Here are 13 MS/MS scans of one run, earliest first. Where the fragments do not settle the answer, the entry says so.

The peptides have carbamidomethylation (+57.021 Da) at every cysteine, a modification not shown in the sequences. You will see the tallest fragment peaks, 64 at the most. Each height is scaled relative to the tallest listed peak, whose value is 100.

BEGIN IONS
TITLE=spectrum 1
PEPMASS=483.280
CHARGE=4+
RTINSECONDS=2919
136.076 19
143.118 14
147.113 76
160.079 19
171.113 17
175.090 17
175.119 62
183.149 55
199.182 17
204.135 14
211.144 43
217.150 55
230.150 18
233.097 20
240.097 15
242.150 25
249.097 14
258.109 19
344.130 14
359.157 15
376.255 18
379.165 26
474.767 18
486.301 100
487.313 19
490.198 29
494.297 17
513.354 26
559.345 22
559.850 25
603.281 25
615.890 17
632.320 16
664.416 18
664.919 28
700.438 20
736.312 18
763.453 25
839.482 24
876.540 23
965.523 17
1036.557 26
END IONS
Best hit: MTEQLPLLQLHHITKK
Certainty: 99%
Molecular formula: C87H148N24O23S | Bond coverage: 9 of 15 | Organism: Streptococcus mutans
Annotation: 147.113: y(1)+ | 376.255: y(3)+ | 763.453: y(6)+ | 876.540: y(7)+ | 559.345: y(9)++ | 615.890: y(10)++ | 664.416: y(11)++ | 233.097: b(2)+ | 490.198: b(4)+ | 603.281: b(5)+ | 494.297: y(8)-NH3++ | 344.130: b(3)-H2O+ | 1036.557: b(9)-H2O+ | 359.157: internal-TEQ | 559.850: y(9)++ 13C | 664.919: y(11)++ 13C

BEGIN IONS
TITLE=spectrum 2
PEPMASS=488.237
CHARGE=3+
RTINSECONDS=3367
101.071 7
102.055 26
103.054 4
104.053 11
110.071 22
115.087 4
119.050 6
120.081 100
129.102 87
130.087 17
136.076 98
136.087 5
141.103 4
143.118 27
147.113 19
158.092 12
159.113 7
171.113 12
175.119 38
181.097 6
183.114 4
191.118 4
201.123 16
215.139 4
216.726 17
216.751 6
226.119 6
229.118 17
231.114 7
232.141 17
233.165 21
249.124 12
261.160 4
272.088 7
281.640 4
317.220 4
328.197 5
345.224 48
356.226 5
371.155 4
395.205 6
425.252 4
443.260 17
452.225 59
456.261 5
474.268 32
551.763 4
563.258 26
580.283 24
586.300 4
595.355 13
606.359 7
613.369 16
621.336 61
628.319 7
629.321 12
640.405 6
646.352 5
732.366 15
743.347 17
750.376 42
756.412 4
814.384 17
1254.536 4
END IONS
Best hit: FIDSSVAYQGYGR
Certainty: 99%
Molecular formula: C66H95N17O21 | Bond coverage: 8 of 12 | Organism: Streptococcus mutans
Annotation: 175.119: y(1)+ | 232.141: y(2)+ | 395.205: y(3)+ | 452.225: y(4)+ | 580.283: y(5)+ | 743.347: y(6)+ | 814.384: y(7)+ | 261.160: b(2)+ | 158.092: y(1)-NH3+ | 563.258: y(5)-NH3+ | 233.165: a(2)+ | 101.071: immonium Q | 120.081: immonium F | 136.076: immonium Y
Likely also present: AVKGGLSVEFEGLR/3 at m/z 487.94, with 171.113: b(2)+ | 345.224: y(3)+ | 356.226: b(4)+ | 474.268: y(4)+ | 613.369: b(7)+ | 621.336: y(5)+ | 750.376: y(6)+

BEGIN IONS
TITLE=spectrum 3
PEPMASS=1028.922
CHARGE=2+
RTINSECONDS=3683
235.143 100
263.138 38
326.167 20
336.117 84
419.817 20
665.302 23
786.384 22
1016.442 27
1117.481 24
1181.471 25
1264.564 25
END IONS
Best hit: VYYGDMFTDDGQYM[+15.9949]AHK
Certainty: 55%
Annotation: 665.302: y(5)+ | 1181.471: y(10)+ | 263.138: b(2)+ | 786.384: y(7)-CH4SO+ | 1016.442: y(9)-CH4SO+ | 1264.564: y(11)-CH4SO+ | 235.143: a(2)+ | 336.117: internal-YGD

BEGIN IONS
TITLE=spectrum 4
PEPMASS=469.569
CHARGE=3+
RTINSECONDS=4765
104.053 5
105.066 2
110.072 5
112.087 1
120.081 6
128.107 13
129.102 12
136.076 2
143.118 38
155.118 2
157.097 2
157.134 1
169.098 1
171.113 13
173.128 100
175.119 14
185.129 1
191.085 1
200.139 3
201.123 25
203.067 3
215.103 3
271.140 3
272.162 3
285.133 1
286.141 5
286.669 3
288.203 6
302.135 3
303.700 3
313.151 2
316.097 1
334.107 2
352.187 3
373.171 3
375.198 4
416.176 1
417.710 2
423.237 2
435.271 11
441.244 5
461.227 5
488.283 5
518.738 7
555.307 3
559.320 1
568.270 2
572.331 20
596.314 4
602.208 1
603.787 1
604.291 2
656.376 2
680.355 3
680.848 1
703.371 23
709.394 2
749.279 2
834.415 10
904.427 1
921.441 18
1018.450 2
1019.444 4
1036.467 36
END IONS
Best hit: SIAVDSMMHFIR
Certainty: 99%
Molecular formula: C61H99N17O17S2 | Bond coverage: 10 of 11 | Organism: Streptococcus mutans
Annotation: 175.119: y(1)+ | 288.203: y(2)+ | 435.271: y(3)+ | 572.331: y(4)+ | 286.669: y(4)++ | 703.371: y(5)+ | 352.187: y(5)++ | 834.415: y(6)+ | 417.710: y(6)++ | 921.441: y(7)+ | 461.227: y(7)++ | 1036.467: y(8)+ | 518.738: y(8)++ | 568.270: y(9)++ | 603.787: y(10)++ | 201.123: b(2)+ | 272.162: b(3)+ | 555.307: y(4)-NH3+ | 904.427: y(7)-NH3+ | 1018.450: y(8)-H2O+ | 1019.444: y(8)-NH3+ | 173.128: a(2)+ | 143.118: internal-AV-CO | 157.134: internal-IA-CO | 171.113: internal-AV | 185.129: internal-IA | 203.067: internal-DS | 215.103: internal-VD | 285.133: internal-HF | 286.141: internal-AVD | 302.135: internal-VDS | 316.097: internal-DSM-H2O | 334.107: internal-DSM | 373.171: internal-AVDS | 416.176: internal-MHF | 104.053: immonium M | 110.072: immonium H | 112.087: immonium R-NH3 | 120.081: immonium F | 604.291: y(10)++ 13C

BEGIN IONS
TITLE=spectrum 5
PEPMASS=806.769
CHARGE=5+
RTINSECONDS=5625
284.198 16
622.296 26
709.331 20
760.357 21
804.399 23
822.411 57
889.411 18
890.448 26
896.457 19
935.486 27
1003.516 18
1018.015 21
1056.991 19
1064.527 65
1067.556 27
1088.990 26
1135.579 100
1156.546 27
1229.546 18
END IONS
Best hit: AANDHLSILEAWSDNDTPYLHDDGDNM[+15.9949]INMDNKLR
Certainty: 80%
Could also be: AANDHLSILEAWSDNDTPYLHDDGDNMINM[+15.9949]DNKLR [10%]
Same sequence; the site is what is uncertain.
Organism: Streptococcus mutans
Annotation (top candidate): 890.448: y(7)+ | 1003.516: y(8)+ | 1088.990: y(18)++ | 622.296: b(6)+ | 709.331: b(7)+ | 822.411: b(8)+ | 935.486: b(9)+ | 1064.527: b(10)+ | 1135.579: b(11)+ | 1056.991: y(18)-CH4SO++ | 804.399: b(8)-H2O+

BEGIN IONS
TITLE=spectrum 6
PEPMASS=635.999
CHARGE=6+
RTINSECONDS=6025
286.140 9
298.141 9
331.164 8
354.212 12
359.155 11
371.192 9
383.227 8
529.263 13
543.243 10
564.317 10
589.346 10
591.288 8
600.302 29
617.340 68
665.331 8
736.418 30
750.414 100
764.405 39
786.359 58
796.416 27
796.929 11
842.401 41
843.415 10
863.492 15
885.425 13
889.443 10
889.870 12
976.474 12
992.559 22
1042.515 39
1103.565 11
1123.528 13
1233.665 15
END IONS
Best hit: KDPSTAADVFSLPHDQLGQLVDSGVIQEIPQKYSK
Certainty: 90%
Molecular formula: C169H268N44O56 | Bond coverage: 10 of 34 | Organism: Streptococcus mutans
Annotation: 750.414: y(6)+ | 863.492: y(7)+ | 992.559: y(8)+ | 1233.665: y(10)+ | 617.340: y(10)++ | 796.416: y(14)++ | 529.263: b(5)+ | 600.302: b(6)+ | 786.359: b(8)+ | 885.425: b(9)+ | 665.331: b(13)++ | 1103.565: y(9)-NH3+ | 286.140: internal-PST | 354.212: internal-PQK | 359.155: internal-TAAD | 371.192: internal-IQE | 591.288: internal-PHDQL

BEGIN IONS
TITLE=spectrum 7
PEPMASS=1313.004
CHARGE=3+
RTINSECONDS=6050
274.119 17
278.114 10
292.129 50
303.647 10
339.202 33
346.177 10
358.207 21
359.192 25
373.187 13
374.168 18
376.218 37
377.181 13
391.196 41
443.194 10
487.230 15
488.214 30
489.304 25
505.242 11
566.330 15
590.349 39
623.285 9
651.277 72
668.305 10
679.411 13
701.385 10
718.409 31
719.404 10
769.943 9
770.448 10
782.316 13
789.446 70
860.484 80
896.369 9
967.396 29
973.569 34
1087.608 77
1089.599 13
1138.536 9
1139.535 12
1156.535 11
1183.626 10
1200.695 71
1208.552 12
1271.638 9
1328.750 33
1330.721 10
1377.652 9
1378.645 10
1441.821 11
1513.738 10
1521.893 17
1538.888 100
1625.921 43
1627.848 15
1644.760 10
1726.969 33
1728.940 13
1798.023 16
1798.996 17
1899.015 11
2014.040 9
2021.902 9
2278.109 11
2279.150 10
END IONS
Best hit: QYVNYMNAQLGIHQTYNTATSPLQLNLAAQTIQTK
Certainty: 99%
Molecular formula: C173H274N48O55S | Bond coverage: 19 of 34 | Organism: Streptococcus mutans
Annotation: 376.218: y(3)+ | 489.304: y(4)+ | 590.349: y(5)+ | 718.409: y(6)+ | 789.446: y(7)+ | 860.484: y(8)+ | 973.569: y(9)+ | 1087.608: y(10)+ | 1200.695: y(11)+ | 1328.750: y(12)+ | 1441.821: y(13)+ | 1538.888: y(14)+ | 769.943: y(14)++ | 1625.921: y(15)+ | 1726.969: y(16)+ | 1798.023: y(17)+ | 292.129: b(2)+ | 391.196: b(3)+ | 505.242: b(4)+ | 668.305: b(5)+ | 1156.535: b(20)++ | 358.207: y(3)-H2O+ | 359.192: y(3)-NH3+ | 701.385: y(6)-NH3+ | 274.119: b(2)-H2O+ | 373.187: b(3)-H2O+ | 374.168: b(3)-NH3+ | 487.230: b(4)-H2O+ | 488.214: b(4)-NH3+ | 651.277: b(5)-NH3+ | 782.316: b(6)-NH3+ | 896.369: b(7)-NH3+ | 967.396: b(8)-NH3+ | 1208.552: b(10)-NH3+ | 1377.652: b(12)-H2O+ | 1378.645: b(12)-NH3+ | 2021.902: b(17)-NH3+ | 278.114: internal-NY | 339.202: internal-PLQ | 377.181: internal-YVN | 566.330: internal-PLQLN | 679.411: internal-PLQLNL | 770.448: y(14)++ 13C

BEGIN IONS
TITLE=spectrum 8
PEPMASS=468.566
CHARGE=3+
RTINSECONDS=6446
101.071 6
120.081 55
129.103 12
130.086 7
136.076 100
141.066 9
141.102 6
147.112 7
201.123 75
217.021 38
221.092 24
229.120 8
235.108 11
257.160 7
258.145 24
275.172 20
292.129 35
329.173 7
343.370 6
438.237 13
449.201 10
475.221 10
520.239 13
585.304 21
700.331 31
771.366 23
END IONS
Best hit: DLYGALADFYQK
Certainty: 99%
Molecular formula: C66H94N14O20 | Bond coverage: 9 of 11 | Organism: Streptococcus mutans
Annotation: 147.112: y(1)+ | 275.172: y(2)+ | 438.237: y(3)+ | 585.304: y(4)+ | 700.331: y(5)+ | 771.366: y(6)+ | 229.120: b(2)+ | 449.201: b(4)+ | 520.239: b(5)+ | 129.103: y(1)-H2O+ | 130.086: y(1)-NH3+ | 257.160: y(2)-H2O+ | 258.145: y(2)-NH3+ | 201.123: a(2)+ | 221.092: internal-YG | 292.129: internal-YQ | 101.071: immonium Q | 120.081: immonium F | 136.076: immonium Y

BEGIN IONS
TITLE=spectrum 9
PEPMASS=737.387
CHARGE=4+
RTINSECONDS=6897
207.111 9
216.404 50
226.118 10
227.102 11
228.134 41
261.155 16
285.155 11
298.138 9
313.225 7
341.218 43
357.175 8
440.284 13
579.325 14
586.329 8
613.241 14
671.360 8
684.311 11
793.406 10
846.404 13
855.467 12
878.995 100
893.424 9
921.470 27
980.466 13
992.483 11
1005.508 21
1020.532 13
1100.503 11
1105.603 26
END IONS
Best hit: NILVPEAAEDLDGLAYLQGKDVDFVNK
Certainty: 60%
Annotation: 261.155: y(2)+ | 1005.508: y(18)++ | 228.134: b(2)+ | 341.218: b(3)+ | 440.284: b(4)+ | 313.225: a(3)+ | 298.138: internal-PEA | 357.175: internal-DGLA | 613.241: internal-PEAAED

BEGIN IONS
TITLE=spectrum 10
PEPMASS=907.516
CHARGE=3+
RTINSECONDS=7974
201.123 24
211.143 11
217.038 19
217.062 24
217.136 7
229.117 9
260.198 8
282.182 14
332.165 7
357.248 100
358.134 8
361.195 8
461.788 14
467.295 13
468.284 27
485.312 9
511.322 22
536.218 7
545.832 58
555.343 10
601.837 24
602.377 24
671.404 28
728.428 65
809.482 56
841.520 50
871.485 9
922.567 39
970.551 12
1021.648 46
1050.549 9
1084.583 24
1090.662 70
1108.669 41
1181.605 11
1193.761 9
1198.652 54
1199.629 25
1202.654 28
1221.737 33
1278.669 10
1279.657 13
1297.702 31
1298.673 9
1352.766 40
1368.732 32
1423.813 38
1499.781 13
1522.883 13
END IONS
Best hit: LLRPDTILVSIMAVNNEIGSVQPIK
Certainty: 99%
Molecular formula: C121H210N32O36S | Bond coverage: 16 of 24 | Organism: Streptococcus mutans
Annotation: 260.198: y(2)+ | 357.248: y(3)+ | 485.312: y(4)+ | 671.404: y(6)+ | 728.428: y(7)+ | 841.520: y(8)+ | 970.551: y(9)+ | 1084.583: y(10)+ | 1198.652: y(11)+ | 1297.702: y(12)+ | 1368.732: y(13)+ | 1499.781: y(14)+ | 809.482: b(7)+ | 922.567: b(8)+ | 461.788: b(8)++ | 1021.648: b(9)+ | 511.322: b(9)++ | 1108.669: b(10)+ | 1221.737: b(11)+ | 1352.766: b(12)+ | 1423.813: b(13)+ | 1522.883: b(14)+ | 467.295: y(4)-H2O+ | 468.284: y(4)-NH3+ | 1181.605: y(11)-NH3+ | 1090.662: b(10)-H2O+ | 545.832: b(10)-H2O++ | 602.377: b(11)-H2O++ | 1193.761: a(11)+ | 201.123: internal-SI | 211.143: internal-PI | 332.165: internal-SIM | 358.134: internal-NNE

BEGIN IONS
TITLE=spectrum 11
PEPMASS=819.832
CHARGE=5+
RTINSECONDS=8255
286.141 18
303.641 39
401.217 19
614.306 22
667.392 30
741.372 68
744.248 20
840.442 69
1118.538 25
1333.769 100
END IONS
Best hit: VPYMIHVPGTDKGFISNTYGGEVDALPTLLHLLGIDNK
Certainty: 60%
Annotation: 1333.769: y(12)+ | 667.392: y(12)++ | 741.372: b(6)+ | 840.442: b(7)+ | 286.141: internal-GEV

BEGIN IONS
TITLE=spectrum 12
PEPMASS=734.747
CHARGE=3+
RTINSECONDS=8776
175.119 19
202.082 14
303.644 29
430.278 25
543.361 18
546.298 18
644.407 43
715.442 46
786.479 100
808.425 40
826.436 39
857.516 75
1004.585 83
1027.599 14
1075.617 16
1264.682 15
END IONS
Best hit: QNGLATLGAISTAFAAATLIAAR
Certainty: 90%
Molecular formula: C97H164N28O30 | Bond coverage: 10 of 22 | Organism: Streptococcus mutans
Annotation: 175.119: y(1)+ | 430.278: y(4)+ | 543.361: y(5)+ | 644.407: y(6)+ | 715.442: y(7)+ | 786.479: y(8)+ | 857.516: y(9)+ | 1004.585: y(10)+ | 1075.617: y(11)+ | 826.436: b(9)+ | 808.425: b(9)-H2O+

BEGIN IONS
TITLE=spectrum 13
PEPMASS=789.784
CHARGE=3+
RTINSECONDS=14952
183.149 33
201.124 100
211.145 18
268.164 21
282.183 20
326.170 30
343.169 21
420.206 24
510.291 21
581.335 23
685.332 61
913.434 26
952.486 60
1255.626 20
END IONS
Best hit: DLPLAAANM[+15.9949]PGIVFGLIAAITALV
Certainty: 60%
Annotation: 326.170: b(3)+ | 510.291: b(5)+ | 581.335: b(6)+ | 913.434: b(9)+ | 201.124: a(2)+ | 183.149: internal-LP-CO | 211.145: internal-LP | 268.164: internal-PGI | 282.183: internal-PLA

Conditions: The sample was prepared from Streptococcus mutans serotype C. The sample: material: cytoplasmic membrane; medium: Terleckyj defined medium; genotype: srtA deletion. Protease for the digest: trypsin. Mass spectrometer: Q Exactive HF.